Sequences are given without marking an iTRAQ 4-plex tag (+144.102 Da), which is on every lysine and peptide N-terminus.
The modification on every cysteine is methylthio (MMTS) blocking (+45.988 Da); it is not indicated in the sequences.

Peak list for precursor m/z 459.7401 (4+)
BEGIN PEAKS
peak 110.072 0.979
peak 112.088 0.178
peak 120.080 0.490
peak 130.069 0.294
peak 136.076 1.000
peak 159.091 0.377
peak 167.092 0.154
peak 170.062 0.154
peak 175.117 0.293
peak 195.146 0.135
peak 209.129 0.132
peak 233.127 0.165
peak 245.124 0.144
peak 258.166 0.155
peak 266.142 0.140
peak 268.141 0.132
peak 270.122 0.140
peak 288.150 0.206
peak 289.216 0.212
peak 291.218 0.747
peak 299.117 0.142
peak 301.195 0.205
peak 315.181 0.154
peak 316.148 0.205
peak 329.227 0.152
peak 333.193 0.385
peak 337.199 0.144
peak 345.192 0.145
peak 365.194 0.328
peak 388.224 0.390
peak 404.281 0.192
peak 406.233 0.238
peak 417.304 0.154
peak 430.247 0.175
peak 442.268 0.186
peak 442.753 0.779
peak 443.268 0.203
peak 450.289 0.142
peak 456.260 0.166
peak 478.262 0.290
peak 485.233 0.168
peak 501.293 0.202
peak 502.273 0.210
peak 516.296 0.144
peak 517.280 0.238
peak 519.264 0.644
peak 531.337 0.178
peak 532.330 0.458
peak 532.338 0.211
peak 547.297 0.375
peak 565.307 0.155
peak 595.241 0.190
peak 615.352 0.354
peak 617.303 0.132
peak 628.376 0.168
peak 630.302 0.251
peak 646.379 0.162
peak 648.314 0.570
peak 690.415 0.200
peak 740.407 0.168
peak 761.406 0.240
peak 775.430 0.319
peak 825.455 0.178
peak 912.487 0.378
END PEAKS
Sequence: KDWGHYLEWASR, confident
PTMs: only the fixed ones | Cleavages seen: 7 of 11 | Protein match: 5-methyltetrahydropteroyltriglutamate--homocysteine methyltransferase (metE, B5ELU7) | Protein positions: 641-652 | Observed mass: 1834.931 Da | Order not fixed by the main ion series: W3-G4, Y6-L7, W9-S11
Ion assignments: {"175.117": "y1", "519.264": "y4", "648.314": "y5", "417.304": "b1", "532.330": "b2", "775.430": "b4", "388.224": "b4^2", "912.487": "b5", "245.124": "y2-17", "315.181": "y3-18", "630.302": "y5-18", "316.148": "y5-17^2", "690.415": "a3", "110.072": "imm(H)", "112.088": "imm(R-17)", "136.076": "imm(Y)", "159.091": "imm(W)"}

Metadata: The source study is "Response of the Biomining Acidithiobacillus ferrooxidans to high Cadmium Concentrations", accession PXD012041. The specimen is from Acidithiobacillus ferrooxidans ATCC 53993. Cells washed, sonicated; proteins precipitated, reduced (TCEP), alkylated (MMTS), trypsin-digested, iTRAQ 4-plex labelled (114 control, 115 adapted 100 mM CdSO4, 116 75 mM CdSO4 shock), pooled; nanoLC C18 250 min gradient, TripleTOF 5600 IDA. Conditions of this sample: strain: ATCC 53993; material: cells; itraq mix: control (114), adapted to 100 mM CdSO4 (115), 60 min shock in 75 mM CdSO4 (116). Enzymatic digestion was performed using trypsin. Acquired on TripleTOF 5600.